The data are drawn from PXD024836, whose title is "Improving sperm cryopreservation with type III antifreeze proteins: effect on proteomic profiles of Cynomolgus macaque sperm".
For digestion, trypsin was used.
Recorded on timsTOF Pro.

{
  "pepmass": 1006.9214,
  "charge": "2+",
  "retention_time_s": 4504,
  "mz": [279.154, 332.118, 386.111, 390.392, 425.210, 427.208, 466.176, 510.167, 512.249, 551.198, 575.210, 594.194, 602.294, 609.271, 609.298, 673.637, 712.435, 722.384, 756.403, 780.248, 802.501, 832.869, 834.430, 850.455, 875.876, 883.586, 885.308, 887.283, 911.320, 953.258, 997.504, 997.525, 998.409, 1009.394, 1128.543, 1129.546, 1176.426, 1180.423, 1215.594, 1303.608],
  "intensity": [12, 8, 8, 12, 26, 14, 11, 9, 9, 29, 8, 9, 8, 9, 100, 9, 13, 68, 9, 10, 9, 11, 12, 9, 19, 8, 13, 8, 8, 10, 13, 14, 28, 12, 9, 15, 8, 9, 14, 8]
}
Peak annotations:
425.210,y3
512.249,y4
609.298,y5
722.384,y6
850.455,y7
997.525,y8
1128.543,y9
1215.594,y10
875.876,y15++
551.198,b5
885.308,b8
332.118,b3-H2O
780.248,b7-H2O
998.409,p-NH3++
Call: DFSNSC[+57.0215]SSMFQLPSFMK, firm
Elemental formula: C87H129N21O28S3
Error: -9.7 ppm
Share of listed intensity explained: 58%
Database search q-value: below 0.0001
Precursor neutral mass: 2011.828 Da